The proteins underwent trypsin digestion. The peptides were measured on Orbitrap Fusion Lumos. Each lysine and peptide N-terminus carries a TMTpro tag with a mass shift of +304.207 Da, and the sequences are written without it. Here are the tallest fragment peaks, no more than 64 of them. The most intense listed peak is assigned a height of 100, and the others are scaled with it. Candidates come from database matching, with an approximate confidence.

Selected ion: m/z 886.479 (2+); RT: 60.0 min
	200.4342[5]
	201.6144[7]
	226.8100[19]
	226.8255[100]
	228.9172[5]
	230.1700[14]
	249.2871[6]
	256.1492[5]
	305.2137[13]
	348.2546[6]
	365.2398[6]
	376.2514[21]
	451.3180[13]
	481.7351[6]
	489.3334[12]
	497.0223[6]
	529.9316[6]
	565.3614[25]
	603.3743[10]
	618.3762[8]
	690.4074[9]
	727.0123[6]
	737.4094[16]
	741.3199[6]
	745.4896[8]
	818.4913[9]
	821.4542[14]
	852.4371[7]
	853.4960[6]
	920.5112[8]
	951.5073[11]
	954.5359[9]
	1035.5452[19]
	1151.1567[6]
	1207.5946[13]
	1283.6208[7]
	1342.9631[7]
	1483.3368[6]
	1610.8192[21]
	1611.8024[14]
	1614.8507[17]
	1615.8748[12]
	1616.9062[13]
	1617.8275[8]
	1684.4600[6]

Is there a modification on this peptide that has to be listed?
Yes. Modification list: deamidation on N9.

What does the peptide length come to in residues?
12 amino acid residues.

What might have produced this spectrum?
ALNSMVDGN[+0.9840]GGK (99%)

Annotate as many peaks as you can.
whole tag at 305.21, a1 at 348.25, b1 at 376.25, y1 at 451.32, b2 at 489.33, y3 at 565.36, b3 at 603.37, b4 at 690.41, y5 at 737.41, b5 at 821.45, y6 at 852.44, b6 at 920.51, y7 at 951.51, b7 at 1035.55, b9 at 1207.59, y10 at 1283.62

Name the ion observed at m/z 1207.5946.
Peak m/z 1207.5946 -> b9: the first 9 residues (ALNSMVDGN), charge 1+.

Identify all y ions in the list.
y1, y3, y5, y6, y7 and y10.

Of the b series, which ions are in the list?
b1, b2, b3, b4, b5, b6, b7 and b9.

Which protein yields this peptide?
Uncharacterized protein (Bd1797, Q6MM47), residues 280 to 291.